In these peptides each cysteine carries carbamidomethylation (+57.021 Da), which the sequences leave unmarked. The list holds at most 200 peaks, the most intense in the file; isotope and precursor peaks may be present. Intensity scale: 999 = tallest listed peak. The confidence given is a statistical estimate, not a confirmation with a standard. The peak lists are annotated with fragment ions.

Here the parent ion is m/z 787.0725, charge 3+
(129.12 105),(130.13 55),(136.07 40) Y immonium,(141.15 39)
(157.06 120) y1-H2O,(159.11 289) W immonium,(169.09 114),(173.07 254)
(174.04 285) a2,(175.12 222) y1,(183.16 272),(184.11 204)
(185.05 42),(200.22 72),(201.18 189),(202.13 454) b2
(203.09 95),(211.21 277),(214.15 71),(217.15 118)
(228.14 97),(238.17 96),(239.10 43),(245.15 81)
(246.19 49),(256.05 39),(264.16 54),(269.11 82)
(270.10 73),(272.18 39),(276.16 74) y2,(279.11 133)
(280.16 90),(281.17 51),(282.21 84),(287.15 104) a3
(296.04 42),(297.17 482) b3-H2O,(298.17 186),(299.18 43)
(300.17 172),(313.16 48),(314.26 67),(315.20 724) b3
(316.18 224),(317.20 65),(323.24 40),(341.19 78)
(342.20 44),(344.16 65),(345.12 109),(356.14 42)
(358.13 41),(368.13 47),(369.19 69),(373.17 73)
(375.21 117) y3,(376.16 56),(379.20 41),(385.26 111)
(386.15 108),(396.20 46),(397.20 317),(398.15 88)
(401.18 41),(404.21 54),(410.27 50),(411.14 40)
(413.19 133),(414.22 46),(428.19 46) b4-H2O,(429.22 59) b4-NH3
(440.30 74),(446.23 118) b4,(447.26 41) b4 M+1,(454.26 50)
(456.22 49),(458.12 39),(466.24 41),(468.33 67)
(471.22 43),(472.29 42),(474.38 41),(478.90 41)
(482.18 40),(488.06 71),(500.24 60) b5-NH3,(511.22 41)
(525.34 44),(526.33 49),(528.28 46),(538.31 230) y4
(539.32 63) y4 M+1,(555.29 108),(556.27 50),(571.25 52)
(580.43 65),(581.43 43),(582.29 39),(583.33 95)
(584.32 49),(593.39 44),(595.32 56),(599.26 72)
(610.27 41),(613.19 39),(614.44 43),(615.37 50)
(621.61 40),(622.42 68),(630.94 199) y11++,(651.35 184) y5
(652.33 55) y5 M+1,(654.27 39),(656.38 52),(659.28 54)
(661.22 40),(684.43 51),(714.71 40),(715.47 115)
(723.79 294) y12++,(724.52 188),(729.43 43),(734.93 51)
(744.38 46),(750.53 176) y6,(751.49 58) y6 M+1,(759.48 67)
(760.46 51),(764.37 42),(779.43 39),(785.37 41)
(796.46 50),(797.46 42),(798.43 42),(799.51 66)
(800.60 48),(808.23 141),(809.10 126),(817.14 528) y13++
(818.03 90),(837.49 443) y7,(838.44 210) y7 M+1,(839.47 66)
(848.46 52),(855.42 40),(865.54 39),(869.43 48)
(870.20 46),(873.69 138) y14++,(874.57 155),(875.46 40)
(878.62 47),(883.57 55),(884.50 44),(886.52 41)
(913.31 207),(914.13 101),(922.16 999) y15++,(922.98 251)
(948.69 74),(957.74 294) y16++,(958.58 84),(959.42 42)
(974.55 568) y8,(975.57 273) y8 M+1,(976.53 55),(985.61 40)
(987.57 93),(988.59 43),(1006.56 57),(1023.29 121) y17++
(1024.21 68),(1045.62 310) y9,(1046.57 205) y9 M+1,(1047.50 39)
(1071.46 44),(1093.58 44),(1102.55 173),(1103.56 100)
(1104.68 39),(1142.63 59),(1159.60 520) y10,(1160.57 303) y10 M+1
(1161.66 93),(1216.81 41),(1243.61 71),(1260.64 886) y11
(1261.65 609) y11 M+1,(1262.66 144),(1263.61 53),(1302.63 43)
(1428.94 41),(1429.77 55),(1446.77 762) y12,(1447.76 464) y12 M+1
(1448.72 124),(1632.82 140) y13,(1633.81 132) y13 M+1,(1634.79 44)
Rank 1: NSIMAPLWWTNAHSVIYVTR
Estimated probability: 99%
Molecular formula: C109H163N29O28S | Theoretical neutral mass: 2358.1943 Da | Explained intensity: 51% | Bonds covered: 18 of 19 | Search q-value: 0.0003 | Protein match: Cupin type-1 domain-containing protein (LOC101258989, A0A3Q7IWI5) | Residues: 342-361 | Order taken from the database: N1-S2

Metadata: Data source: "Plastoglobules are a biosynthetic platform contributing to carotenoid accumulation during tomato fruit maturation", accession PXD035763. The sample derives from Solanum lycopersicum. Conditions of this sample: strain: Micro-Tom; material: fruit plastoglobules. The protease used was trypsin. These spectra were measured on Orbitrap Exploris 480. Fragments were measured at unit resolution, so match them within 0.5 m/z.